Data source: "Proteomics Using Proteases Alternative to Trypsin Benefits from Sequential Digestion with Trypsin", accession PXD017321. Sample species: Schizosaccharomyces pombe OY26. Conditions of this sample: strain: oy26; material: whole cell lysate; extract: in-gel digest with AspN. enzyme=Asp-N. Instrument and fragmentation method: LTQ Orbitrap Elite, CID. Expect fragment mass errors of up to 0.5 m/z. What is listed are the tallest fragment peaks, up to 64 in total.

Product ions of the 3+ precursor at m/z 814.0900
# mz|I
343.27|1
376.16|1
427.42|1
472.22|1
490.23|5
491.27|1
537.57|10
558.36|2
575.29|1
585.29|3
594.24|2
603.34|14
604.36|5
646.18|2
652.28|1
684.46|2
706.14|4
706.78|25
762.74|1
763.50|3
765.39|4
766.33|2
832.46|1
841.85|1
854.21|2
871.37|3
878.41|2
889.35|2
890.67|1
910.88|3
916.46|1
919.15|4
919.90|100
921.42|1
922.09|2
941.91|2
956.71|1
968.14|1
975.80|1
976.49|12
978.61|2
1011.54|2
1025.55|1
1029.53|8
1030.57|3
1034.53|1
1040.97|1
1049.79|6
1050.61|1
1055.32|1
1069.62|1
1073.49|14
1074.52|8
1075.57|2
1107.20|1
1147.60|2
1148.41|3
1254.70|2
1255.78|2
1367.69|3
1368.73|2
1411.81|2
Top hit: DGGLFIPSEIPQLPSGWIEAWK [99%]
Modified residues: none
Formula: C116H170N26O32
Mass error: +0.3 ppm
Matched intensity: 74%
Bonds covered: 6 of 21
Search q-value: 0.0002
From protein: Threonine synthase (thrc, Q42598)
Residues whose order the peaks leave open: D1-L4, P7-I10, P11-L13, S15-K22
Explained peaks: b5 = 490.23; b5+i = 491.27; y9(2+) = 537.57; b6-H2O = 585.29; b6 = 603.34; b6+i = 604.36; y12(2+) = 706.78; y16(2+) = 919.90; y8 = 976.49; b10 = 1029.53; b10+i = 1030.57; y18(2+) = 1049.79; y9 = 1073.49; y9+i = 1074.52; b13 = 1367.69; b13+i = 1368.73; y12 = 1411.81